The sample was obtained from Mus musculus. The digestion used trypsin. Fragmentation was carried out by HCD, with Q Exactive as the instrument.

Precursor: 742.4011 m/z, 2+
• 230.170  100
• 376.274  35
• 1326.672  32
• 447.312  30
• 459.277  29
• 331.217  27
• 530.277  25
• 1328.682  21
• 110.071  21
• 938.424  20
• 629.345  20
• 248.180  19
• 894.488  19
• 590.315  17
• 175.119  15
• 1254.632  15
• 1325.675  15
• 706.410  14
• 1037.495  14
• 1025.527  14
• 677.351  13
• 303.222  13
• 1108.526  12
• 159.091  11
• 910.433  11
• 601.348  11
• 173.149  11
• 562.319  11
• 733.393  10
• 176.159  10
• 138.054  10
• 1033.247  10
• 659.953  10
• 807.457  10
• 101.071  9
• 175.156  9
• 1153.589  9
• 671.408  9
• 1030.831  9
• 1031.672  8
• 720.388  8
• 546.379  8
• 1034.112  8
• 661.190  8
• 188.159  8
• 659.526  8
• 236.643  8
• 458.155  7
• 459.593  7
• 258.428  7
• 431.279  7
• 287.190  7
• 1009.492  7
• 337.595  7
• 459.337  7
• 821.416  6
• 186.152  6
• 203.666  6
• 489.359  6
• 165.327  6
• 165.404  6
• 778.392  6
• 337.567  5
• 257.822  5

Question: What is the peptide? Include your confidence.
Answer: {"[TMT6plex]-TQMSTC[Carbamidomethyl]VAK[TMT6plex]": "secure"}

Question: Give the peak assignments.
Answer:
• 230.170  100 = cleaved tag
• 376.274  35 = y_1
• 1326.672  32 = none
• 447.312  30 = y_2
• 459.277  29 = b_2
• 331.217  27 = b_1
• 530.277  25 = none
• 1328.682  21 = none
• 110.071  21 = none
• 938.424  20 = b_6
• 629.345  20 = none
• 248.180  19 = none
• 894.488  19 = y_6
• 590.315  17 = b_3
• 175.119  15 = none
• 1254.632  15 = none
• 1325.675  15 = none
• 706.410  14 = y_4
• 1037.495  14 = b_7
• 1025.527  14 = y_7
• 677.351  13 = b_4
• 303.222  13 = a_1
• 1108.526  12 = b_8
• 159.091  11 = none
• 910.433  11 = a_6
• 601.348  11 = none
• 173.149  11 = none
• 562.319  11 = a_3
• 733.393  10 = p-18^2+
• 176.159  10 = none
• 138.054  10 = none
• 1033.247  10 = none
• 659.953  10 = none
• 807.457  10 = y_5
• 101.071  9 = Q immonium
• 175.156  9 = none
• 1153.589  9 = y_8
• 671.408  9 = none
• 1030.831  9 = none
• 1031.672  8 = none
• 720.388  8 = none
• 546.379  8 = y_3
• 1034.112  8 = none
• 661.190  8 = none
• 188.159  8 = none
• 659.526  8 = none
• 236.643  8 = none
• 458.155  7 = none
• 459.593  7 = none
• 258.428  7 = none
• 431.279  7 = a_2
• 287.190  7 = none
• 1009.492  7 = a_7
• 337.595  7 = none
• 459.337  7 = none
• 821.416  6 = none
• 186.152  6 = none
• 203.666  6 = none
• 489.359  6 = none
• 165.327  6 = none
• 165.404  6 = none
• 778.392  6 = b_5
• 337.567  5 = none
• 257.822  5 = none

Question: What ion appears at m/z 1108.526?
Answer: m/z 1108.526 is labelled b_8, which refers to the first 8 residues (TQMSTCVA), charge 1+.

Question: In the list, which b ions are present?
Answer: b1, b2, b3, b4, b5, b6, b7 and b8.

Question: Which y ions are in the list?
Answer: y1, y2, y3, y4, y5, y6, y7 and y8.

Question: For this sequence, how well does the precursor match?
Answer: Theory gives m/z 742.4043; the error is then -4.3 ppm.